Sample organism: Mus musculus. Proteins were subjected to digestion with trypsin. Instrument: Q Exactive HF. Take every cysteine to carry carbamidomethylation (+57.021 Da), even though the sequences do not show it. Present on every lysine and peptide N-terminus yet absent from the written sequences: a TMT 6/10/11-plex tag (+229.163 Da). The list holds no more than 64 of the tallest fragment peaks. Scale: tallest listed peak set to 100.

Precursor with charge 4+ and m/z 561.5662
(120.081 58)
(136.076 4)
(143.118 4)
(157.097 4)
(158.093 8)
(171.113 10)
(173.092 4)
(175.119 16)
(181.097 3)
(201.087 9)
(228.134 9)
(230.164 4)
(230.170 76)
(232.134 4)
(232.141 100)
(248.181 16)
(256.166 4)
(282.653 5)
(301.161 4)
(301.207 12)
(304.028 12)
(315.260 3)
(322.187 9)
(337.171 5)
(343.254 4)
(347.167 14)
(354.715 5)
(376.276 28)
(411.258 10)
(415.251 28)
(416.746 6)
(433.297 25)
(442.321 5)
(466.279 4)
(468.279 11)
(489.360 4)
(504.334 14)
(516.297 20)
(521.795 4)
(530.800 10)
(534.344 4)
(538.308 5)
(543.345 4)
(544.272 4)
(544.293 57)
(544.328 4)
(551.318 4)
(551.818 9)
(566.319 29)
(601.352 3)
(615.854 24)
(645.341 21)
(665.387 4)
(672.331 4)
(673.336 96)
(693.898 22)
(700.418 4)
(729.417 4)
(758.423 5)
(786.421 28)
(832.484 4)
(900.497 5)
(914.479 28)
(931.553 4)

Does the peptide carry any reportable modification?
Affirmative: deamidation on N15.

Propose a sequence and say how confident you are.
ANEELAGVVAEVQKN[+0.9840]GR (prob. 0.99)

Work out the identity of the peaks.
internal-VA-CO (143.118); internal-GV (157.097); y1-NH3 (158.093); internal-VA (171.113); internal-AE-CO (173.092); y1 (175.119); internal-AE (201.087); internal-VQ (228.134); tag ion (230.170); y2 (232.141); internal-GVV (256.166); b1 (301.207); y3 (347.167); b2 (415.251); y5²⁺ (416.746); y6²⁺ (466.279); a3 (516.297); y7-H2O²⁺ (521.795); y7²⁺ (530.800); b3 (544.293); y8²⁺ (566.319); internal-QKN[+0.9840] (601.352); y9²⁺ (615.854); a4 (645.341); y10²⁺ (665.387); b4 (673.336); y11²⁺ (693.898); internal-VQKN[+0.9840] (700.418); y12²⁺ (729.417); a5 (758.423); b5 (786.421); y5 (832.484); b7 (914.479); y6 (931.553)

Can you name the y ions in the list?
y1, y2, y3, y5, y6, y7, y8, y9, y10, y11 and y12.

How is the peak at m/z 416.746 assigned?
m/z 416.746 is identified as y5²⁺, representing the last 5 residues (QKNGR), charge 2+.

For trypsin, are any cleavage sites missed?
1 missed: after K14.